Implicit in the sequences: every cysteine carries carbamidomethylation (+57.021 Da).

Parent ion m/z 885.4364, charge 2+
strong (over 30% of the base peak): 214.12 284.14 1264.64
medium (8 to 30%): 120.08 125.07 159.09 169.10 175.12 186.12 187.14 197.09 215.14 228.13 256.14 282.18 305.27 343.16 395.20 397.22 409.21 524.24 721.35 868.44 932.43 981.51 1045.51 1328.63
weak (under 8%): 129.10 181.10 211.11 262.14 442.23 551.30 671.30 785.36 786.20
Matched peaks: 120.08 (imm F), 159.09 (imm W), 175.12 (y1), 186.12 (a2), 197.09 (b2-NH3), 214.12 (b2), 228.13 (internal NL), 256.14 (internal PW-CO), 284.14 (internal PW), 343.16 (internal NLD), 395.20 (y3), 397.22 (internal PWL), 442.23 (b4), 551.30 (y5), 785.36 (y7), 868.44 (y8-CH4SO), 932.43 (y8), 981.51 (y9-CH4SO), 1045.51 (y9), 1264.64 (y11-CH4SO), 1328.63 (y11)
Possible peptides:
* VNLDPWLFSM[Oxidation]GVGYR (prob. 99%)
Mods: oxidation on M10; Theoretical neutral mass: 1768.8607 Da; Share of listed intensity explained: 74%; Bonds covered: 8 of 14; Organism: Cupriavidus necator

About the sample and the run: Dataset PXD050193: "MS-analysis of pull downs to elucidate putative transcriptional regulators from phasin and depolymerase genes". Source organism: Cupriavidus necator H16. The sample: strain: Re2058/pCB113 (derived from H16); material: promoter pull-down eluate from crude protein extract; medium: mineral salts medium with canola oil and urea; treatment: promoter DNA pull-down. Digested with trypsin. Measured on Q Exactive HF. Note that fragments of known charge are reported as if singly charged.